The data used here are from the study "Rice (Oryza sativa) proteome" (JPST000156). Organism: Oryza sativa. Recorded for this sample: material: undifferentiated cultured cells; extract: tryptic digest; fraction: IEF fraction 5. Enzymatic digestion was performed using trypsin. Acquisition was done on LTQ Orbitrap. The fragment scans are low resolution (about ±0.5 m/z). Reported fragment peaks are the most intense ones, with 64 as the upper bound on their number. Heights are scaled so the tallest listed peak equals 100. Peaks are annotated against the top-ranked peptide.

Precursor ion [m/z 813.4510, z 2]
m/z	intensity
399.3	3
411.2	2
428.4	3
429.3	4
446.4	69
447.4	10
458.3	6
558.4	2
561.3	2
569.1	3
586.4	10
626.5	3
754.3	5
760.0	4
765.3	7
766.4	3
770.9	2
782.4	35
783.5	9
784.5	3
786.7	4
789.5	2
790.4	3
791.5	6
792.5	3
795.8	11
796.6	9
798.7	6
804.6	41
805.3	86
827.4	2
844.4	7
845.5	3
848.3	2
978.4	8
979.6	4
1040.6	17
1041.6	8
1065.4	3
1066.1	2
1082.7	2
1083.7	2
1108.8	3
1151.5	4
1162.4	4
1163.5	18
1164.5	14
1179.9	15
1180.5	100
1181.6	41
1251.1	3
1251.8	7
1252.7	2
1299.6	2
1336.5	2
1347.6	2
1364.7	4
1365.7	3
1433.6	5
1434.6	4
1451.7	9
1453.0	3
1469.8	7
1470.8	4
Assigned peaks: 446.4 [y4], 561.3 [y5 +D], 844.4 [y8 +PVS], 1040.6 [y10 +PV], 1469.8 [y14], 458.3 [b4], 586.4 [b5 +Q], 782.4 [b7 +PV], 978.4 [b9 +PV], 1180.5 [b11 +SD], 1251.8 [b12 +A], 1364.7 [b13 +L], 1451.7 [b14 +S], 428.4 [y4-H2O], 429.3 [y4-NH3], 827.4 [y8-NH3], 1151.5 [y11-NH3], 765.3 [b7-NH3], 1163.5 [b11-NH3], 1347.6 [b13-NH3], 558.4 [a5], 804.6 [p-H2O^2], 805.3 [p-NH3^2], 447.4 [y4 13C], 766.4 [b7-NH3 13C], 783.5 [b7 13C], 845.5 [y8 13C], 979.6 [b9 13C], 1041.6 [y10 13C], 1164.5 [b11-NH3 13C], 1181.6 [b11 13C], 1252.7 [b12 13C], 1365.7 [b13 13C], 1470.8 [y14 13C]
Peptide: RGIMQPVPVSDALSR
Match confidence: almost certain, 99%
Calculated mass: 1624.8719 Da
Matched intensity: 82%
Bond coverage: 10 of 14
From protein: Os02g0130000 protein (Os02g0130000, A0A0P0VEI3)
Species: Oryza sativa
Observed mass: 1624.887 Da